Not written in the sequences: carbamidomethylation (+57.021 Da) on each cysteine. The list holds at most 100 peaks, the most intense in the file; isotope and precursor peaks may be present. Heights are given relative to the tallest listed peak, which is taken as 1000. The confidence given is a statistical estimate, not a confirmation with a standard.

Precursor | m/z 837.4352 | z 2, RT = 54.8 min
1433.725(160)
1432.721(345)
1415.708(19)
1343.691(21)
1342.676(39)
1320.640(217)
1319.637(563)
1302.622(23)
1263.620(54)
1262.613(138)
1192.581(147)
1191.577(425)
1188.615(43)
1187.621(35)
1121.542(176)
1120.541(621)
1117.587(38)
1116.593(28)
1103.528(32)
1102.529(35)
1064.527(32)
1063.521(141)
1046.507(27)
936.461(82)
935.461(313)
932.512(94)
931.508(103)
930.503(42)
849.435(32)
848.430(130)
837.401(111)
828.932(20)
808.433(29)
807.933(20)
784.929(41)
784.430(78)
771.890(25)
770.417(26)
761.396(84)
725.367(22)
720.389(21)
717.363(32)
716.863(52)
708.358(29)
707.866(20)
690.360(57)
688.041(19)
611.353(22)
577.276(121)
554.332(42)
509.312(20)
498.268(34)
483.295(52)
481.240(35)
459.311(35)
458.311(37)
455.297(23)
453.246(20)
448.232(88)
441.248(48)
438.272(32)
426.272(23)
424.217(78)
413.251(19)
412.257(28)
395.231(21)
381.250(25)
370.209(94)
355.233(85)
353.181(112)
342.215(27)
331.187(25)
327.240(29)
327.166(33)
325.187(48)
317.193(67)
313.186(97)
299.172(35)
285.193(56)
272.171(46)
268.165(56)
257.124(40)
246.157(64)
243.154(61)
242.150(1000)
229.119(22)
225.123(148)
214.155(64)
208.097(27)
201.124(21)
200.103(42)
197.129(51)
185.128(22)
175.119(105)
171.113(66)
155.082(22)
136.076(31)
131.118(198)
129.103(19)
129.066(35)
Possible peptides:
1. LQIGAAGQSSAIEMAAR (firm, 99%)
Theoretical neutral mass: 1672.8567 Da; Error: -0.5 ppm; Observed mass: 1672.856 Da; Stretches of unproven order: L1-Q2
Peak labels: b2 = 242.150; y11 = 1120.541; y14 = 1319.637; y12 = 1191.577; y15 = 1432.721; y9 = 935.461; y14 iso1 = 1320.640; y11 iso1 = 1121.542; y15 iso1 = 1433.725; b2-NH3 = 225.123; y12 iso1 = 1192.581; y10 = 1063.521; y13 = 1262.613; y8 = 848.430; y5 = 577.276; y1 = 175.119; int(IGAA) = 313.186; int(QIGA) = 370.209; y4 = 448.232; b3 = 355.233; y7 = 761.396; y9 iso1 = 936.461; y3 = 317.193; int(IG) = 171.113; a2 = 214.155; y2 = 246.157; b2 iso1 = 243.154; y6 = 690.360; y13 iso1 = 1263.620; y15(2+) = 716.863; b5 = 483.295; b6 = 554.332; int(GAA) = 200.103; int(AGQ) = 257.124; int(GA) = 129.066; int(QIG) = 299.172; y11-H2O = 1102.529; y8 iso1 = 849.435; y11-H2O iso1 = 1103.528; y10 iso1 = 1064.527; y15(2+) iso1 = 717.363; b9-H2O = 808.433; a3 = 327.240; b4 = 412.257; y16-H2O(2+) = 771.890; y14-NH3 = 1302.622; a5 = 455.297; b7 = 611.353; int(AI) = 185.128; b4-NH3 = 395.231; y15-H2O(2+) = 707.866

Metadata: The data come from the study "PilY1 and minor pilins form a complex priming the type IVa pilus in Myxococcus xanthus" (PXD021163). The sample derives from Myxococcus xanthus DK 1622. Experimental condition: strain: DK1622 derivative. Proteolysis: trypsin. The instrument in this experiment was Q Exactive.